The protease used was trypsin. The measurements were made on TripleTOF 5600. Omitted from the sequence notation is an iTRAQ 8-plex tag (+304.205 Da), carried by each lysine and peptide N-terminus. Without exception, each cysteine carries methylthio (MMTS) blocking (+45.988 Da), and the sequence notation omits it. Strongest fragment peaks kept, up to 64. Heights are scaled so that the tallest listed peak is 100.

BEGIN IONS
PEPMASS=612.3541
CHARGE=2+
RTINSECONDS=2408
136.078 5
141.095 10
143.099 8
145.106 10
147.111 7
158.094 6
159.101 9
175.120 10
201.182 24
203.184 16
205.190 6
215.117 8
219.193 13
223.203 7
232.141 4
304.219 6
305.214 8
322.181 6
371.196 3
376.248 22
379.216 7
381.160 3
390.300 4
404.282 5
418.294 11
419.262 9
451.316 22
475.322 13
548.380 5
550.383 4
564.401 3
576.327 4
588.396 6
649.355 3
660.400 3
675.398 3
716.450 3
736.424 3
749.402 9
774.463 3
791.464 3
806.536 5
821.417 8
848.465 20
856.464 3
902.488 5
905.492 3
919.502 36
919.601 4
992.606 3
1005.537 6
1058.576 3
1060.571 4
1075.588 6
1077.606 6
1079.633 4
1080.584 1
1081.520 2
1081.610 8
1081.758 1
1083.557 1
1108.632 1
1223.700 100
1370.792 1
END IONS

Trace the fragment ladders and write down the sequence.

The precursor ion (m/z 612.3541, charge 2+) has a neutral mass of 1222.694 Da.

y ladder (C-terminus first), start = water + proton (19.018):
y1 175.120: +156.102 = R
y2 232.141: +57.021 = G
y3 379.216: +147.075 = F
y 749.402: +370.186 = unidentified residues
y 848.465: +99.063 = V
Beyond the last y ion, up to the whole peptide (MH+): 375.24 = A with the terminal +304.21

b series read N-terminus first; origin at a proton (1.007):
b1 376.248: +375.241 = A with the terminal +304.21
b2 475.322: +99.074 = V
b3 588.396: +113.074 = L/I
b4 716.450: +128.054 = Q

The complement of y 379.216 lies 129.04 from b 716.450: E

Peptide match AVLQEFGR; calc. mass 1222.698 Da. Caveat: nothing in these steps tells L from I.

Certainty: 99%
Fragment assignments:
| m/z | ion |
|---|---|
| 175.120 | y1 +R |
| 232.141 | y2 +G |
| 379.216 | y3 +F |
| 749.402 | y6 +LQE |
| 848.465 | y7 +V |
| 376.248 | b1 +A |
| 475.322 | b2 +V |
| 588.396 | b3 +L |
| 716.450 | b4 +Q |
| 158.094 | y1-NH3 |
| 215.117 | y2-NH3 |
| 1223.700 | parent |
| 305.214 | cleaved tag |